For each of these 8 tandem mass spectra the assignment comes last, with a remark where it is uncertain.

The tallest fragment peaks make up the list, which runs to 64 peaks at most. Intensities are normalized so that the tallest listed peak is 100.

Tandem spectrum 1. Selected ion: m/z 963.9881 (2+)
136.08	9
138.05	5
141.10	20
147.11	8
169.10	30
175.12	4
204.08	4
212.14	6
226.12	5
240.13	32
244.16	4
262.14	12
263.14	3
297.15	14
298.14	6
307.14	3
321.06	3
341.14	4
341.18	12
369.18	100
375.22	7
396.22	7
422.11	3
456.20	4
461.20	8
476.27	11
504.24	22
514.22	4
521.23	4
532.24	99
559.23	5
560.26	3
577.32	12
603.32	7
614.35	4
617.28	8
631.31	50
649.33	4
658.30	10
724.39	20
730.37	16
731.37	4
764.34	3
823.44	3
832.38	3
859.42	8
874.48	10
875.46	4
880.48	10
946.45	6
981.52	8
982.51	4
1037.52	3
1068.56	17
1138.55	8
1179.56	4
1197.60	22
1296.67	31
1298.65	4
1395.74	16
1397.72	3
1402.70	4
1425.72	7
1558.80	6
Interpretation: (+26.02)-AGAEYIVESTGVFTTIDK
Match probability: 90%
PTMs: an acetaldehyde adduct on the N-terminus
Protein: Glyceraldehyde-3-phosphate dehydrogenase (23687404, J9HYM2)
Organism: Aedes aegypti
Neutral mass: 1925.962 Da
Residues the ladder does not order: A1-A3, E4-I6, G11-V12
Assignments:
136.08	9	Y immonium
138.05	5	?
141.10	20	?
147.11	8	y1
169.10	30	?
175.12	4	?
204.08	4	?
212.14	6	?
226.12	5	b3
240.13	32	?
244.16	4	?
262.14	12	y2
263.14	3	?
297.15	14	?
298.14	6	?
307.14	3	?
321.06	3	?
341.14	4	?
341.18	12	?
369.18	100	?
375.22	7	y3
396.22	7	?
422.11	3	?
456.20	4	?
461.20	8	?
476.27	11	y4
504.24	22	?
514.22	4	?
521.23	4	?
532.24	99	?
559.23	5	?
560.26	3	?
577.32	12	y5
603.32	7	a6
614.35	4	?
617.28	8	?
631.31	50	b6
649.33	4	?
658.30	10	?
724.39	20	y6
730.37	16	b7
731.37	4	?
764.34	3	?
823.44	3	?
832.38	3	?
859.42	8	b8
874.48	10	?
875.46	4	?
880.48	10	y8
946.45	6	b9
981.52	8	y9
982.51	4	?
1037.52	3	?
1068.56	17	y10
1138.55	8	?
1179.56	4	?
1197.60	22	y11
1296.67	31	y12
1298.65	4	?
1395.74	16	?
1397.72	3	?
1402.70	4	?
1425.72	7	?
1558.80	6	?

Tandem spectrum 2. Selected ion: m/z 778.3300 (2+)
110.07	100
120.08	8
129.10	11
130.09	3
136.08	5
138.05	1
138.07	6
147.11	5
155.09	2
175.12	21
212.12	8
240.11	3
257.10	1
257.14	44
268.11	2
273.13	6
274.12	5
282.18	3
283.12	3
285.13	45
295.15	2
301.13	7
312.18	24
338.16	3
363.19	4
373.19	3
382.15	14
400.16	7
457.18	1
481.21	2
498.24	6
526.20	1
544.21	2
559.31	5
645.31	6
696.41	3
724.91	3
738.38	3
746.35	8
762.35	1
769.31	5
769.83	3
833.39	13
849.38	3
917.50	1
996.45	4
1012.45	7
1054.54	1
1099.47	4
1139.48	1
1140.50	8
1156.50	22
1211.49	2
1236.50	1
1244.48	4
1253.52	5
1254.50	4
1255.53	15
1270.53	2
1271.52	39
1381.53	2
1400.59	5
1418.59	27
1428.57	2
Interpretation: unidentified
Neutral mass: 1554.645 Da

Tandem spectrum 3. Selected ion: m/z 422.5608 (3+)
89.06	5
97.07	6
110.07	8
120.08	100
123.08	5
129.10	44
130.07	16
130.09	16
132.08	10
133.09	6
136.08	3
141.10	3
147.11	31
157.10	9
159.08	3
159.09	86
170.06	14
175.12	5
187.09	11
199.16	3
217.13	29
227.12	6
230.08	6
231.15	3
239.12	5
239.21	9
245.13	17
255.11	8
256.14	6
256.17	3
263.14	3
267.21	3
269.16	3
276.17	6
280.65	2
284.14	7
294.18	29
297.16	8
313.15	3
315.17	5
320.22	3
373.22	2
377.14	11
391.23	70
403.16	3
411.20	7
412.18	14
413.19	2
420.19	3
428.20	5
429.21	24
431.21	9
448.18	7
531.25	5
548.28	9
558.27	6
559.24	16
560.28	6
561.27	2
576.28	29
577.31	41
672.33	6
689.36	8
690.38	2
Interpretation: KAN(+0.98)NFLWPFK
Match probability: 75%
Runners-up: KANN(+0.98)FLWPFK, 25%
The fragments leave the site open.
Protein: Large ribosomal subunit protein uL30 (AaeL_AAEL012585, Q0IEA4)
Organism: Aedes aegypti
Neutral mass: 1264.661 Da
Assignments (top candidate):
89.06	5	?
97.07	6	?
110.07	8	?
120.08	100	F immonium
123.08	5	?
129.10	44	y1-H2O
130.07	16	?
130.09	16	y1-NH3
132.08	10	?
133.09	6	?
136.08	3	?
141.10	3	?
147.11	31	y1
157.10	9	?
159.08	3	?
159.09	86	W immonium
170.06	14	?
175.12	5	?
187.09	11	?
199.16	3	?
217.13	29	int. PF-CO
227.12	6	?
230.08	6	int. N(+0.98)N
231.15	3	?
239.12	5	?
239.21	9	?
245.13	17	int. PF
255.11	8	?
256.14	6	int. WP-CO
256.17	3	?
263.14	3	?
267.21	3	?
269.16	3	?
276.17	6	y2-H2O
280.65	2	y4-NH3++
284.14	7	int. WP
294.18	29	y2
297.16	8	b3-H2O
313.15	3	?
315.17	5	b3
320.22	3	?
373.22	2	y3-H2O
377.14	11	int. N(+0.98)NF
391.23	70	y3
403.16	3	?
411.20	7	b4-H2O
412.18	14	b4-NH3
413.19	2	?
420.19	3	?
428.20	5	?
429.21	24	b4
431.21	9	int. WPF
448.18	7	int. AN(+0.98)NF
531.25	5	?
548.28	9	a5
558.27	6	b5-H2O
559.24	16	?
560.28	6	b9++
561.27	2	?
576.28	29	b5
577.31	41	y4
672.33	6	b6-NH3
689.36	8	b6
690.38	2	?

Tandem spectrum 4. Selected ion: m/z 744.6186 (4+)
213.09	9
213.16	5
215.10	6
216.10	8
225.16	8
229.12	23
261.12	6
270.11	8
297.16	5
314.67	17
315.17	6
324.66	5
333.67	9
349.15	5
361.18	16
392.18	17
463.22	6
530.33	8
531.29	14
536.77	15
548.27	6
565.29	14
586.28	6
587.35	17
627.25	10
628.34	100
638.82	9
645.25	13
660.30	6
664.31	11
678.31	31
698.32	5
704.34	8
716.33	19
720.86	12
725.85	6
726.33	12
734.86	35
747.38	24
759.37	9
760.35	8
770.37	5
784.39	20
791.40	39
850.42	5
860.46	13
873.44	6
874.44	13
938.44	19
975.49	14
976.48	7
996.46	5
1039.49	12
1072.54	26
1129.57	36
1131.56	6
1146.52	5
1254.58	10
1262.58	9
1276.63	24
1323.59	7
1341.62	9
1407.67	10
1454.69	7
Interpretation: VDQKDLHGDSPYLVMFGPDIC(+57.02)GPGTKK as its M+1 isotope
Match probability: 99%
PTMs: carbamidomethylation on C21
Elemental formula: C131H204N34O41S2
Neutral mass: 2974.445 Da (M+1 peak)
Residues the ladder does not order: V1-D2, Q3-D5, H7-Y12, P23-K27
Assignments:
213.09	9	int. PD
213.16	5	int. LV
215.10	6	b2
216.10	8	?
225.16	8	?
229.12	23	int. DL
261.12	6	int. PY
270.11	8	int. GPD
297.16	5	?
314.67	17	?
315.17	6	a3
324.66	5	?
333.67	9	?
349.15	5	?
361.18	16	?
392.18	17	?
463.22	6	?
530.33	8	y5
531.29	14	?
536.77	15	y10++
548.27	6	?
565.29	14	y11++
586.28	6	b5
587.35	17	y6
627.25	10	?
628.34	100	?
638.82	9	y12++
645.25	13	?
660.30	6	?
664.31	11	?
678.31	31	b12++
698.32	5	?
704.34	8	y13++
716.33	19	?
720.86	12	?
725.85	6	b13-H2O++
726.33	12	?
734.86	35	b13++
747.38	24	y7
759.37	9	y21+++
760.35	8	?
770.37	5	?
784.39	20	b14++
791.40	39	?
850.42	5	?
860.46	13	y8
873.44	6	?
874.44	13	?
938.44	19	?
975.49	14	y9
976.48	7	?
996.46	5	?
1039.49	12	?
1072.54	26	y10
1129.57	36	y11
1131.56	6	?
1146.52	5	?
1254.58	10	?
1262.58	9	b23-H2O++
1276.63	24	y12
1323.59	7	?
1341.62	9	b25-H2O++
1407.67	10	y13
1454.69	7	?

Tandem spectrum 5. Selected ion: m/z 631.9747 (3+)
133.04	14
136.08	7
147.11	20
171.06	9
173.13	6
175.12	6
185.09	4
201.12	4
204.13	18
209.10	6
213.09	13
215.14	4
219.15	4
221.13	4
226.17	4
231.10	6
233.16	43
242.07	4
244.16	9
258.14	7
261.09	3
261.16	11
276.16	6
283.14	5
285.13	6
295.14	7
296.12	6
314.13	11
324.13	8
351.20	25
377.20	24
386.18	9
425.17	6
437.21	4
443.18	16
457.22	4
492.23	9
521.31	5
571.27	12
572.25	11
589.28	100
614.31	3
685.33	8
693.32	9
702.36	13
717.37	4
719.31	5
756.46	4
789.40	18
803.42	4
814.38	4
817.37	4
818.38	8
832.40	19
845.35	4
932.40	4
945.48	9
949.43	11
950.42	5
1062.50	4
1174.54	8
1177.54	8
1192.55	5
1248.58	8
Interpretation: LFTFHADIC(+57.02)SLPDTEK
Match probability: 75%
Neutral mass: 1892.902 Da
Assignments:
133.04	14	C(cam) immonium
136.08	7	?
147.11	20	y1
171.06	9	?
173.13	6	int. SL-CO
175.12	6	?
185.09	4	int. PD-CO
201.12	4	int. SL
204.13	18	?
209.10	6	int. HA
213.09	13	int. PD
215.14	4	?
219.15	4	?
221.13	4	?
226.17	4	?
231.10	6	int. TE
233.16	43	a2
242.07	4	?
244.16	9	?
258.14	7	y2-H2O
261.09	3	?
261.16	11	b2
276.16	6	y2
283.14	5	?
285.13	6	int. FH
295.14	7	y5++
296.12	6	int. PDT-H2O
314.13	11	int. PDT
324.13	8	int. HAD
351.20	25	?
377.20	24	y3
386.18	9	int. TFH
425.17	6	?
437.21	4	int. HADI
443.18	16	int. PDTE
457.22	4	int. TFHA
492.23	9	y4
521.31	5	?
571.27	12	y5-H2O
572.25	11	y5-NH3
589.28	100	y5
614.31	3	?
685.33	8	y6-NH3
693.32	9	y12++
702.36	13	y6
717.37	4	b6
719.31	5	?
756.46	4	?
789.40	18	y7
803.42	4	?
814.38	4	b7-H2O
817.37	4	y14++
818.38	8	?
832.40	19	b7
845.35	4	?
932.40	4	y8-NH3
945.48	9	b8
949.43	11	y8
950.42	5	?
1062.50	4	?
1174.54	8	b10-H2O
1177.54	8	y10
1192.55	5	b10
1248.58	8	y11

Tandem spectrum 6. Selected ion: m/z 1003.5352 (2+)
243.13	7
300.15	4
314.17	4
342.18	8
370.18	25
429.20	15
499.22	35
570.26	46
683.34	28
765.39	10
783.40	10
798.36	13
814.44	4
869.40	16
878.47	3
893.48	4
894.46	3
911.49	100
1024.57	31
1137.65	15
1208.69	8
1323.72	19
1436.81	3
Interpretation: C(+39.99)LIEALDAILPPTRPTDK
Match probability: 70%
Neutral mass: 2005.056 Da
Assignments:
243.13	7	int. IE
300.15	4	int. ALD
314.17	4	int. IEA
342.18	8	a3
370.18	25	b3
429.20	15	int. EALD
499.22	35	b4
570.26	46	b5
683.34	28	b6
765.39	10	?
783.40	10	?
798.36	13	b7
814.44	4	y7
869.40	16	b8
878.47	3	?
893.48	4	y8-H2O
894.46	3	y8-NH3
911.49	100	y8
1024.57	31	y9
1137.65	15	y10
1208.69	8	y11
1323.72	19	y12
1436.81	3	y13

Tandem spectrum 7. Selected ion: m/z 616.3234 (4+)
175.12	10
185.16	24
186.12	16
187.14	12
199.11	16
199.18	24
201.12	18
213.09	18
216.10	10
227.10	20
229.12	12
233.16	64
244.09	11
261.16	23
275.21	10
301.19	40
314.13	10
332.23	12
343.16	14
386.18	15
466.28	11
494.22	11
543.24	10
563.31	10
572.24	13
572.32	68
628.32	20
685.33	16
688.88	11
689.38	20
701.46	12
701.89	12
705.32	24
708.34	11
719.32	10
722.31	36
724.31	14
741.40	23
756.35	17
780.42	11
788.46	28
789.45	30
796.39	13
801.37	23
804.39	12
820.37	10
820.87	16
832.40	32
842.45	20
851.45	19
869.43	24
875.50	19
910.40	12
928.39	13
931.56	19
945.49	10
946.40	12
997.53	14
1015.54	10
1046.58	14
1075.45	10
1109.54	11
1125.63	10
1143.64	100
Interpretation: LFTFHADIC(+57.02)TLPDTEKQIK(+57.02)K
Match probability: 20%
Runners-up: LFTFHADIC(+57.02)TLPDTEK(+57.02)QIKK, 15%
The fragments leave the site open.
Neutral mass: 2461.264 Da
Assignments (top candidate):
175.12	10	?
185.16	24	?
186.12	16	?
187.14	12	?
199.11	16	?
199.18	24	?
201.12	18	?
213.09	18	?
216.10	10	?
227.10	20	?
229.12	12	?
233.16	64	a2
244.09	11	?
261.16	23	b2
275.21	10	?
301.19	40	?
314.13	10	int. PDT
332.23	12	y2
343.16	14	?
386.18	15	int. TFH
466.28	11	y7++
494.22	11	?
543.24	10	?
563.31	10	y9-H2O++
572.24	13	?
572.32	68	y9++
628.32	20	b5-H2O
685.33	16	?
688.88	11	?
689.38	20	?
701.46	12	y5
701.89	12	?
705.32	24	?
708.34	11	?
719.32	10	?
722.31	36	?
724.31	14	?
741.40	23	?
756.35	17	?
780.42	11	?
788.46	28	?
789.45	30	?
796.39	13	?
801.37	23	?
804.39	12	?
820.37	10	?
820.87	16	?
832.40	32	b7
842.45	20	?
851.45	19	?
869.43	24	?
875.50	19	?
910.40	12	?
928.39	13	?
931.56	19	y7
945.49	10	b8
946.40	12	?
997.53	14	?
1015.54	10	?
1046.58	14	y8
1075.45	10	?
1109.54	11	?
1125.63	10	y9-H2O
1143.64	100	y9

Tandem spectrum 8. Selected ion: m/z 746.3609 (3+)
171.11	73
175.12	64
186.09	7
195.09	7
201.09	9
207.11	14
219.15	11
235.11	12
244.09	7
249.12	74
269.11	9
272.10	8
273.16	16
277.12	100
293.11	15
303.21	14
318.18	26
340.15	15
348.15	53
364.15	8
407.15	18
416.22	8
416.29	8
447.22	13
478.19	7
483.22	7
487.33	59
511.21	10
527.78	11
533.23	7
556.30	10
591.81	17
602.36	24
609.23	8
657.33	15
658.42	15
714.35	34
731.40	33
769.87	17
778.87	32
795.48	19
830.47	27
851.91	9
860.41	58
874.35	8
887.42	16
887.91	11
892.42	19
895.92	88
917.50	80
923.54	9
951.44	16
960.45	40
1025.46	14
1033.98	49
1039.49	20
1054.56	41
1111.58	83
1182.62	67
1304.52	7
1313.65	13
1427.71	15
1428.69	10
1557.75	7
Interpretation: AVFDAYEGMAGH(+57.02)TVEDAIKR
Match probability: 65%
Runners-up: AVFDAYEGAMGH(+57.02)TVEDAIKR, 5%
The order of two neighbouring residues is in doubt.
Neutral mass: 2236.061 Da
Assignments (top candidate):
171.11	73	b2
175.12	64	y1
186.09	7	?
195.09	7	?
201.09	9	?
207.11	14	?
219.15	11	?
235.11	12	?
244.09	7	?
249.12	74	?
269.11	9	?
272.10	8	?
273.16	16	?
277.12	100	?
293.11	15	?
303.21	14	y2
318.18	26	b3
340.15	15	?
348.15	53	?
364.15	8	int. AYE
407.15	18	?
416.22	8	?
416.29	8	y3
447.22	13	?
478.19	7	?
483.22	7	?
487.33	59	y4
511.21	10	?
527.78	11	?
533.23	7	?
556.30	10	?
591.81	17	y10++
602.36	24	y5
609.23	8	?
657.33	15	?
658.42	15	?
714.35	34	?
731.40	33	y6
769.87	17	?
778.87	32	?
795.48	19	?
830.47	27	y7
851.91	9	?
860.41	58	?
874.35	8	?
887.42	16	?
887.91	11	?
892.42	19	?
895.92	88	?
917.50	80	?
923.54	9	?
951.44	16	y17-H2O++
960.45	40	y17++
1025.46	14	y18-NH3++
1033.98	49	y18++
1039.49	20	?
1054.56	41	?
1111.58	83	?
1182.62	67	y10
1304.52	7	?
1313.65	13	?
1427.71	15	?
1428.69	10	?
1557.75	7	?

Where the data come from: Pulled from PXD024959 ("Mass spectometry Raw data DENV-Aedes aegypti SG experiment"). The study covers Aedes aegypti and Dengue virus. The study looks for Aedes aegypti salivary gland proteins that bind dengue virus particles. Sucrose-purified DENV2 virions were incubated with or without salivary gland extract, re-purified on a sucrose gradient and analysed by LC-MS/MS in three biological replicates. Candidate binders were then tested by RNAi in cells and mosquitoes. DENV2 virions grown in C6/36 cells, sucrose-gradient purified, incubated 1 h at 30 °C with or without salivary gland extract, re-purified, heat inactivated, precipitated, trypsin digested; LC-MS/MS on Orbitrap; Mascot/Scaffold search. Digest: trypsin.